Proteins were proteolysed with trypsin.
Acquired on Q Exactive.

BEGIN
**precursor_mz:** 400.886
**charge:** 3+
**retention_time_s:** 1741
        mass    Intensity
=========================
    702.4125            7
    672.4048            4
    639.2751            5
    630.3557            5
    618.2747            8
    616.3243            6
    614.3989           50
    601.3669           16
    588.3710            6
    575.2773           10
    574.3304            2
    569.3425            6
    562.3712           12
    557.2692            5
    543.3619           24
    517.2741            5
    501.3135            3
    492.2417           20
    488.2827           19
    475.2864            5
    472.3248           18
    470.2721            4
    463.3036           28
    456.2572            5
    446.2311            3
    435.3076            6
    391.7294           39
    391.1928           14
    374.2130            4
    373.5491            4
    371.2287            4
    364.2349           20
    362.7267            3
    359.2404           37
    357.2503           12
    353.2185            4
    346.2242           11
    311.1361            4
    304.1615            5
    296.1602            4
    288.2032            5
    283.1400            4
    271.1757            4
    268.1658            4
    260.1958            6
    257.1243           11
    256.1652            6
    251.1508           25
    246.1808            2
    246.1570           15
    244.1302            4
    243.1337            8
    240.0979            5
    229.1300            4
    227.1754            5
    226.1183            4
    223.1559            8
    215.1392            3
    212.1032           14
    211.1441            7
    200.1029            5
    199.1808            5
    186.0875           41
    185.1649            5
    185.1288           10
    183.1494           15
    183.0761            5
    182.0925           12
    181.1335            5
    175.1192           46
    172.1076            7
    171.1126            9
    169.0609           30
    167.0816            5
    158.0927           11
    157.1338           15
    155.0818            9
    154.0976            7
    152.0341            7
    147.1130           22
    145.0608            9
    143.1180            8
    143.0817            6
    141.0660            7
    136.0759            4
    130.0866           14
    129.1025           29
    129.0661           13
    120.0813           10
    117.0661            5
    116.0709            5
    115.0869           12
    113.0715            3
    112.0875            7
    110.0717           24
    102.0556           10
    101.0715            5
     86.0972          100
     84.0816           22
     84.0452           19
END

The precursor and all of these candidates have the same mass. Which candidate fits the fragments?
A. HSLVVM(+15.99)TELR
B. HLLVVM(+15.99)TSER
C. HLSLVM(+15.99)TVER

The peptide is HLLVVM(+15.99)TSER (B). b and y ion matches: 2 for A, 9 for B and 3 for C.

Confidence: confident, 99%
Fragment annotation:
| m/z | ion |
|---|---|
| 84.0452 | immonium E-H2O |
| 86.0972 | immonium L/I |
| 102.0556 | immonium E |
| 110.0717 | immonium H |
| 112.0875 | immonium R-NH3 |
| 158.0927 | y1-NH3 |
| 175.1192 | y1 |
| 223.1559 | a2 |
| 251.1508 | b2 |
| 304.1615 | y2 |
| 311.1361 | y5-H2O²⁺ |
| 346.2242 | b3-H2O |
| 364.2349 | b3 |
| 391.1928 | y3 |
| 435.3076 | a4 |
| 463.3036 | b4 |
| 492.2417 | y4 |
| 562.3712 | b5 |
| 575.2773 | y5-CH4SO |
| 639.2751 | y5 |